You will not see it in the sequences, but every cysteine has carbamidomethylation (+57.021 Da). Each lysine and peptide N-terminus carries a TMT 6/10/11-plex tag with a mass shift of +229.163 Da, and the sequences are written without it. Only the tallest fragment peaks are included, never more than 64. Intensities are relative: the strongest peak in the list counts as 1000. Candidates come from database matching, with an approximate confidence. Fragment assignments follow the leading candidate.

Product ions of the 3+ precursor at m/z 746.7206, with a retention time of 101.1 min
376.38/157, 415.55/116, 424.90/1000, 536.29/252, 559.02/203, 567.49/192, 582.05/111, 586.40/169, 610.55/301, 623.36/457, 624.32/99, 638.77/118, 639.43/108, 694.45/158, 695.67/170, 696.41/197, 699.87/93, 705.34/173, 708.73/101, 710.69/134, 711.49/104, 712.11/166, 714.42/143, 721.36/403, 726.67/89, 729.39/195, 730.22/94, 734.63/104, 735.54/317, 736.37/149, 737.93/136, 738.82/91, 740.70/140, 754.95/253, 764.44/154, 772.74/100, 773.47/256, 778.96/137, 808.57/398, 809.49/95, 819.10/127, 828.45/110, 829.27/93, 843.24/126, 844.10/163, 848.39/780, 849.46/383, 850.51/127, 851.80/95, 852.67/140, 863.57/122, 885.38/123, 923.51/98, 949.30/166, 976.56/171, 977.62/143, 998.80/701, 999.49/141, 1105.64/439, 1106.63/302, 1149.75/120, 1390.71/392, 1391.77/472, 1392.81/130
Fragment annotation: 536.29: y2 +CK; 623.36: y3 +S; 694.45: y4 +A; 848.39: y6 +PG; 424.90: y6^2; 567.49: y10^2; 863.57: b5; 976.56: b6 +L; 1105.64: b7 +E; 582.05: b8^2 +G; 610.55: b9^2 +G; 638.77: b10^2 +G; 1390.71: b11 +N; 808.57: b14^2 +PGA; 735.54: b12-H2O^2; 376.38: y1 or y5^2; 740.70: parent-H2O^3; 624.32: y3 iso1; 849.46: y6 iso1; 1106.63: b7 iso1
Candidate peptides: {"LYLDELEGGGNPGASCK": "99%"}
Molecular formula: C91[13C]8H158N22[15N]2O32S | Calculated monoisotopic mass: 2237.1404 Da | Explained intensity: 47% | Bond coverage: 10 of 16 | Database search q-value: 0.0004 | From protein: Golgi-associated PDZ and coiled-coil motif-containing protein (GOPC, Q9HD26) | Organism: Homo sapiens | Measured neutral mass: 2237.140 Da | Stretches of unproven order: L1-E5, P12-G13, C16-K17

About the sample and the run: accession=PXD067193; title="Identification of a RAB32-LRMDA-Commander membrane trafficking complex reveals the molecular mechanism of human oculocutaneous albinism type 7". organism=Homo sapiens. The peptides come from proteins digested with trypsin. Precursor fragmentation: CID. Fragment masses are of low resolution, good to about 0.5 m/z.